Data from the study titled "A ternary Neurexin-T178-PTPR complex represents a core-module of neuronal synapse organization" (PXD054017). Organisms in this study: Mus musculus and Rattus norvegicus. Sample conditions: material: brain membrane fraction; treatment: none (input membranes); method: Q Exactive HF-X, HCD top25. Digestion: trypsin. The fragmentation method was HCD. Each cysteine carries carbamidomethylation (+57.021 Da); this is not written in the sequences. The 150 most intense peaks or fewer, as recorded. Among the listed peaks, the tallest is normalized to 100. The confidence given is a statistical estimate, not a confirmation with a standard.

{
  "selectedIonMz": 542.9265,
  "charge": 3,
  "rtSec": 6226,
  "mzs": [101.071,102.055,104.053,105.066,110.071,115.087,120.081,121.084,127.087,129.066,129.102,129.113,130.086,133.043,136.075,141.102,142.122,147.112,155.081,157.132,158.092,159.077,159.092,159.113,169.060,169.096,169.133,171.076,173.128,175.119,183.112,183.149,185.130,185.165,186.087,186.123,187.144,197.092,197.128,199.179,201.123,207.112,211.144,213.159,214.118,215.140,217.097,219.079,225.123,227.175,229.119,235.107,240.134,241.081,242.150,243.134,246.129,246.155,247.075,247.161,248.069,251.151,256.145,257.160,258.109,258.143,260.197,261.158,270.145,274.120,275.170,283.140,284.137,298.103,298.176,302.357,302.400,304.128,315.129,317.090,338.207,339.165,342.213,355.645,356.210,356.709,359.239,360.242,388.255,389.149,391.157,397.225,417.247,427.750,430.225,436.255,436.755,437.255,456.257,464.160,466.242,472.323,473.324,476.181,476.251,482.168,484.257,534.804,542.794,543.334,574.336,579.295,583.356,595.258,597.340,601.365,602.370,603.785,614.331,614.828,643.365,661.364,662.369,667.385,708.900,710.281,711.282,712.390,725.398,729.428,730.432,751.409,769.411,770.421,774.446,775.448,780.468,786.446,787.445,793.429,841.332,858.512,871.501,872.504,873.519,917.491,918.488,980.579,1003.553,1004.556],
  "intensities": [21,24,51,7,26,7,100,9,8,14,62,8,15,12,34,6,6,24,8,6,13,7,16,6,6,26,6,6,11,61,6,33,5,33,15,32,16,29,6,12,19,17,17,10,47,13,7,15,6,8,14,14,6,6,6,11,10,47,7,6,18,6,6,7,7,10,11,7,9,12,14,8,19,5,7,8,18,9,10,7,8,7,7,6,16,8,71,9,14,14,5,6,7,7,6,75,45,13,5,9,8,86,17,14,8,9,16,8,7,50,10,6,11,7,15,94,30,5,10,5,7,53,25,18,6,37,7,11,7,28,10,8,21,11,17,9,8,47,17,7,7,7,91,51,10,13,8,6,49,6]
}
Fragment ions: 101.071 is Imm-Q, 102.055 is Imm-E, 104.053 is Imm-M, 120.081 is Imm-F, 121.084 is Imm-F isotope, 129.113 is Imm-R, 133.043 is Imm-C(cam), 158.092 is y(1)-NH3+, 175.119 is y(1)+, 207.112 is a(2)+, 217.097 is b(2)-H2O+, 235.107 is b(2)+, 246.155 is y(2)+, 247.161 is y(2)+ isotope, 304.128 is b(3)-H2O+, 315.129 is internal GQE, 342.213 is y(3)-NH3+, 356.210 is y(6)-H2O++, 356.709 is y(6)-H2O++ isotope, 359.239 is y(3)+, 360.242 is y(3)+ isotope, 389.149 is internal CID, 464.160 is b(4)-H2O+, 472.323 is y(4)+, 473.324 is y(4)+ isotope, 476.181 is internal SCID, 482.168 is b(4)+, 583.356 is y(5)-H2O+, 595.258 is b(5)+, 601.365 is y(5)+, 602.370 is y(5)+ isotope, 710.281 is b(6)+, 711.282 is b(6)+ isotope, 712.390 is y(6)-NH3+, 729.428 is y(6)+, 730.432 is y(6)+ isotope, 769.411 is y(7)-NH3+, 770.421 is y(7)-NH3+ isotope, 786.446 is y(7)+, 787.445 is y(7)+ isotope, 841.332 is b(7)+, 917.491 is y(8)+, 918.488 is y(8)+ isotope
Sequence: FSSCIDMGQELLAR (99%)
Modified residues: only the fixed ones
Calculated monoisotopic mass: 1625.7542 Da
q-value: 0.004
Taxon: Mus musculus
Observed mass: 1625.758 Da